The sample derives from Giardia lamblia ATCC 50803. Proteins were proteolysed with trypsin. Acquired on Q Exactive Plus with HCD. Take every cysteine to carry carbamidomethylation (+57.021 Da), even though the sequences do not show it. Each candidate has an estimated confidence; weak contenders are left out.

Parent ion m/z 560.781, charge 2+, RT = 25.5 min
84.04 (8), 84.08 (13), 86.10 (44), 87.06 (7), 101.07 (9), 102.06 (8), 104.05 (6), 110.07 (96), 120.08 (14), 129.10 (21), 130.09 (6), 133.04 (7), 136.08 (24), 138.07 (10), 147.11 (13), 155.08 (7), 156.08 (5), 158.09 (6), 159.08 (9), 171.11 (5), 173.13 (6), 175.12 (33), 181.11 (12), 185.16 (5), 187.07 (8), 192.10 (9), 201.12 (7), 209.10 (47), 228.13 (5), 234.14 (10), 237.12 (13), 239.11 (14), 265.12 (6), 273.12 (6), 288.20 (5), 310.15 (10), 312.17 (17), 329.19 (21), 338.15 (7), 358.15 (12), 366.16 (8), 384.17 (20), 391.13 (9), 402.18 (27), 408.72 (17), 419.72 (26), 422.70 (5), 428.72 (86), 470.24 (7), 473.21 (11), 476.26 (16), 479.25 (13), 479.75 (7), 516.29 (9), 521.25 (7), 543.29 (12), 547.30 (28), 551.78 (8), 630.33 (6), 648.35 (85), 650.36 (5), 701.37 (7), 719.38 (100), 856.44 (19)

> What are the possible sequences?
YTHATAFPGR
Confidence: 99%

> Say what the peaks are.
110.07 -> imm H; 120.08 -> imm F; 136.08 -> imm Y; 155.08 -> PG internal; 158.09 -> y1-NH3; 175.12 -> y1; 181.11 -> HA-CO internal; 209.10 -> HA internal; 237.12 -> a2; 239.11 -> TH internal; 265.12 -> b2; 310.15 -> THA internal; 312.17 -> y3-NH3; 329.19 -> y3; 384.17 -> b3-H2O; 402.18 -> b3; 419.72 -> y8-H2O(2+); 428.72 -> y8(2+); 470.24 -> y9-H2O(2+); 473.21 -> b4; 476.26 -> y4; 479.25 -> y9(2+); 547.30 -> y5; 551.78 -> prec-H2O(2+); 630.33 -> y6-H2O; 648.35 -> y6; 701.37 -> y7-H2O; 719.38 -> y7; 856.44 -> y8

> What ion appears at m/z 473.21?
m/z 473.21, ion b4, the first 4 residues (YTHA), charge 1+.

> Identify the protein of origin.
Small ribosomal subunit protein uS2 (GL50803_7766, A8BE86, Giardia intestinalis), residues 98 to 107.

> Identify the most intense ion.
For m/z 719.38, the assignment is y7: the last 7 residues (ATAFPGR), charge 1+.